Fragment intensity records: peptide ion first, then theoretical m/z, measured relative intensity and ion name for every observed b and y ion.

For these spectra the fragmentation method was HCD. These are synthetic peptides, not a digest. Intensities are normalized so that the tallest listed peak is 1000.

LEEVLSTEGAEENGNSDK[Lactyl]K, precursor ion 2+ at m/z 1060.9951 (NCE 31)
mz 147.113 intens 226 = y1,
mz 243.134 intens 683 = b2,
mz 347.229 intens 414 = y2,
mz 372.177 intens 1000 = b3,
mz 462.256 intens 242 = y3,
mz 471.245 intens 528 = b4,
mz 549.288 intens 149 = y4,
mz 584.329 intens 329 = b5,
mz 663.331 intens 180 = y5,
mz 720.352 intens 175 = y6,
mz 834.395 intens 269 = y7,
mz 875.411 intens 58 = y16^2,
mz 901.451 intens 14 = b8,
mz 958.473 intens 138 = b9,
mz 987.942 intens 57 = b18^2,
mz 1092.480 intens 333 = y9,
mz 1163.517 intens 114 = y10,
mz 1220.539 intens 702 = y11,
mz 1349.582 intens 240 = y12,
mz 1450.629 intens 365 = y13,
mz 1458.659 intens 16 = b14,
mz 1537.661 intens 542 = y14,
mz 1650.745 intens 289 = y15

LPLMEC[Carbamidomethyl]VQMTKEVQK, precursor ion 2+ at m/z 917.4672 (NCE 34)
mz 147.113 intens 318 = y1,
mz 211.144 intens 1000 = b2,
mz 275.171 intens 235 = y2,
mz 324.228 intens 341 = b3,
mz 374.240 intens 185 = y3,
mz 455.269 intens 126 = b4,
mz 584.311 intens 130 = b5,
mz 744.342 intens 100 = b6,
mz 843.410 intens 66 = b7,
mz 844.414 intens 100 = b14^2,
mz 971.469 intens 59 = b8

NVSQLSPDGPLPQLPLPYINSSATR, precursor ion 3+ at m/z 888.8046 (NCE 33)
mz 175.119 intens 255 = y1,
mz 214.119 intens 215 = b2,
mz 301.151 intens 27 = b3,
mz 429.209 intens 51 = b4,
mz 434.236 intens 38 = y4,
mz 504.759 intens 176 = y9^2,
mz 521.268 intens 56 = y5,
mz 542.293 intens 102 = b5,
mz 629.325 intens 105 = b6,
mz 635.311 intens 119 = y6,
mz 666.370 intens 36 = y12^2,
mz 748.395 intens 142 = y7,
mz 898.427 intens 87 = b9,
mz 911.458 intens 102 = y8,
mz 1008.511 intens 682 = y9,
mz 1108.563 intens 96 = b11,
mz 1121.595 intens 52 = y10,
mz 1218.648 intens 1000 = y11,
mz 1275.682 intens 39 = y24^2,
mz 1331.732 intens 71 = y12,
mz 1556.843 intens 111 = y14

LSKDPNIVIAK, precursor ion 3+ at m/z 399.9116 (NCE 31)
mz 147.113 intens 798 = y1,
mz 166.121 intens 7 = y3^2,
mz 201.123 intens 198 = b2,
mz 215.655 intens 62 = y4^2,
mz 218.150 intens 1000 = y2,
mz 222.626 intens 70 = b4^2,
mz 271.153 intens 12 = b5^2,
mz 272.197 intens 43 = y5^2,
mz 328.174 intens 87 = b6^2,
mz 331.234 intens 689 = y3,
mz 377.745 intens 185 = y7^2,
mz 384.716 intens 49 = b7^2,
mz 430.302 intens 755 = y4,
mz 434.250 intens 22 = b8^2,
mz 435.258 intens 14 = y8^2,
mz 444.245 intens 355 = b4,
mz 490.792 intens 69 = b9^2,
mz 499.306 intens 240 = y9^2,
mz 526.311 intens 3 = b10^2,
mz 541.298 intens 64 = b5,
mz 542.822 intens 584 = y10^2,
mz 543.386 intens 207 = y5,
mz 655.341 intens 477 = b6,
mz 657.429 intens 90 = y6,
mz 754.482 intens 683 = y7,
mz 768.425 intens 131 = b7,
mz 867.493 intens 85 = b8,
mz 869.509 intens 542 = y8,
mz 997.604 intens 3 = y9

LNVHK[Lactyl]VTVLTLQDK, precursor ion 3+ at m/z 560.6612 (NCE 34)
mz 147.113 intens 136 = y1,
mz 228.134 intens 199 = b2,
mz 262.140 intens 249 = y2,
mz 327.203 intens 28 = b3,
mz 332.692 intens 61 = b5^2,
mz 359.211 intens 34 = y6^2,
mz 390.198 intens 341 = y3,
mz 432.751 intens 149 = b7^2,
mz 464.262 intens 132 = b4,
mz 482.285 intens 39 = b8^2,
mz 503.282 intens 432 = y4,
mz 604.330 intens 1000 = y5,
mz 664.378 intens 379 = b5,
mz 677.390 intens 77 = y11^2,
mz 717.414 intens 868 = y6,
mz 763.446 intens 320 = b6,
mz 816.483 intens 257 = y7,
mz 864.494 intens 313 = b7,
mz 917.530 intens 223 = y8,
mz 963.562 intens 129 = b8,
mz 1016.599 intens 31 = y9,
mz 1216.715 intens 56 = y10

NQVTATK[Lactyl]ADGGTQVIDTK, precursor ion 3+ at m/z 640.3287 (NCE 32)
mz 147.113 intens 380 = y1,
mz 243.109 intens 1000 = b2,
mz 248.160 intens 630 = y2,
mz 342.177 intens 468 = b3,
mz 352.203 intens 14 = y6^2,
mz 402.727 intens 25 = y7^2,
mz 443.225 intens 94 = b4,
mz 443.735 intens 79 = b8^2,
mz 476.271 intens 953 = y4,
mz 514.262 intens 122 = b5,
mz 575.340 intens 229 = y5,
mz 615.310 intens 167 = b6,
mz 652.838 intens 19 = y12^2,
mz 703.398 intens 252 = y6,
mz 804.446 intens 54 = y7,
mz 815.426 intens 12 = b7,
mz 861.468 intens 120 = y8,
mz 886.463 intens 63 = b8,
mz 918.489 intens 233 = y9,
mz 1033.516 intens 238 = y10,
mz 1104.553 intens 254 = y11,
mz 1304.669 intens 24 = y12